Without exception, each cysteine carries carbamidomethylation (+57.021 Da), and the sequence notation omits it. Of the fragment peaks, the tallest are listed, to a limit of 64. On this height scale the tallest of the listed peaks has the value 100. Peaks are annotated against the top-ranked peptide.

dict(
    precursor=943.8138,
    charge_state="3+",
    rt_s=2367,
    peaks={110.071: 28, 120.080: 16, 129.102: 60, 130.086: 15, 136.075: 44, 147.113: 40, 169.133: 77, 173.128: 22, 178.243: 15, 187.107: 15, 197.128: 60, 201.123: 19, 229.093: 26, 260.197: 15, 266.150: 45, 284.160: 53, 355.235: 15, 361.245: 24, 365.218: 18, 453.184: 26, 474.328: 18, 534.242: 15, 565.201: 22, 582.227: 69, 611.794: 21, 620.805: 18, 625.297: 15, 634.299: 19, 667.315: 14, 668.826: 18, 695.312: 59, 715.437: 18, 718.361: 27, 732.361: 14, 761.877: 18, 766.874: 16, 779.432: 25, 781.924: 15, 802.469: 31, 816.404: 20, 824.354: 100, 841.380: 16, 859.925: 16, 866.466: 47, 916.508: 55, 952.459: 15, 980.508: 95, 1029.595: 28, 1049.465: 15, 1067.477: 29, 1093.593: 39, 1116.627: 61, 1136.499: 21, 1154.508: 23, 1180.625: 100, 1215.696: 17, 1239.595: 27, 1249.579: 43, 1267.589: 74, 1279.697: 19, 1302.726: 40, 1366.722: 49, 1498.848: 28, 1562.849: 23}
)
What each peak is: 147.11 [y1+ +K] | 260.20 [y2+ +I] | 361.25 [y3+ +T] | 474.33 [y4+ +L] | 779.43 [y7+ +GTM[+15.9949]] | 866.47 [y8+ +S] | 980.51 [y9+ +N] | 1093.59 [y10+ +L] | 1180.63 [y11+ +S] | 1279.70 [y12+ +V] | 1366.72 [y13+ +S] | 1562.85 [y15+ +PV] | 781.92 [y15++] | 229.09 [b2+ +NN] | 453.18 [b4+ +SH] | 582.23 [b5+ +E] | 695.31 [b6+ +L] | 824.35 [b7+ +E] | 1067.48 [b9+ +KD] | 534.24 [b9++] | 1154.51 [b10+ +S] | 1267.59 [b11+ +L] | 634.30 [b11++] | 732.36 [b13++ +PV] | 129.10 [y1-H2O+] | 130.09 [y1-NH3+] | 715.44 [y7-CH4SO+] | 802.47 [y8-CH4SO+] | 916.51 [y9-CH4SO+] | 1029.60 [y10-CH4SO+] | 1116.63 [y11-CH4SO+] | 1215.70 [y12-CH4SO+] | 1302.73 [y13-CH4SO+] | 1498.85 [y15-CH4SO+] | 565.20 [b5-NH3+] | 1049.47 [b9-H2O+] | 1136.50 [b10-H2O+] | 1249.58 [b11-H2O+] | 625.30 [b11-H2O++] | 766.87 [b14-H2O++] | 816.40 [b15-H2O++] | 859.93 [b16-H2O++] | 667.32 [a6+] | 1239.60 [a11+] | 169.13 [internal PV-CO] | 173.13 [internal SL-CO] | 187.11 [internal VS] | 197.13 [internal PV] | 201.12 [internal SL] | 266.15 [internal PVS-H2O] | 284.16 [internal PVS] | 110.07 [H immonium]
Possible sequences:
1. NNSHELEKDSLPVSVSLNSGTM[+15.9949]LTIK | 99%
Modifications: oxidation on M22
Formula: C119H201N33O44S
Intensity explained: 88%
Bond coverage: 19 of 25
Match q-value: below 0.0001
Observed mass: 2828.420 Da
Residues the ladder does not order: S3-H4, K8-D9, P12-V13, G20-M22

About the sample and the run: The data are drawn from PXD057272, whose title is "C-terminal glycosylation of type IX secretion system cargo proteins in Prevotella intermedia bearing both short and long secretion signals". Source species: Prevotella intermedia ATCC 25611 = DSM 20706. Protein digestion was performed with trypsin. Spectra from Orbitrap Fusion Lumos.